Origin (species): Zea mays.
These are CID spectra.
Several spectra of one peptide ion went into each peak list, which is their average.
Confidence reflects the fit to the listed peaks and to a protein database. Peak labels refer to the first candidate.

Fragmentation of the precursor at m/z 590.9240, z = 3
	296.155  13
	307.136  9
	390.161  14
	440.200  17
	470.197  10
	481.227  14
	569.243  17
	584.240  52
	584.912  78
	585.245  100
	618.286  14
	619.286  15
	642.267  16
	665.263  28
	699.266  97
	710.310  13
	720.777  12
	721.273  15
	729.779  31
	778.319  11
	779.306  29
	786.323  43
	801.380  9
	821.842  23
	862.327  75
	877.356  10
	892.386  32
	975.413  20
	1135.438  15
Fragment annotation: 307.136 = y2, 470.197 = y3, 584.240 = y5, 699.266 = y6, 862.327 = y7, 975.413 = y8, 1135.438 = y9, 665.263 = y11²⁺, 729.779 = y12²⁺, 786.323 = y13²⁺, 821.842 = y14²⁺, 720.777 = y12-H2O²⁺, 721.273 = y12-NH3²⁺, 296.155 = b3-NH3, 481.227 = b5-H2O, 618.286 = b6-H2O, 778.319 = b7-H2O, 779.306 = b7-NH3, 892.386 = b8-NH3, 642.267 = b12-H2O²⁺, 584.912 = parent-H2O³⁺, 585.245 = parent-NH3³⁺
Peptide candidates:
  QALEGHC[+57.0215]IYDGGYC[+57.0215]K	secure
PTMs: carbamidomethylation on C7 and carbamidomethylation on C14
Elemental formula: C75H111N21O25S2
Theoretical neutral mass: 1769.7501 Da
Intensity explained: 89%
Bond coverage: 11 of 14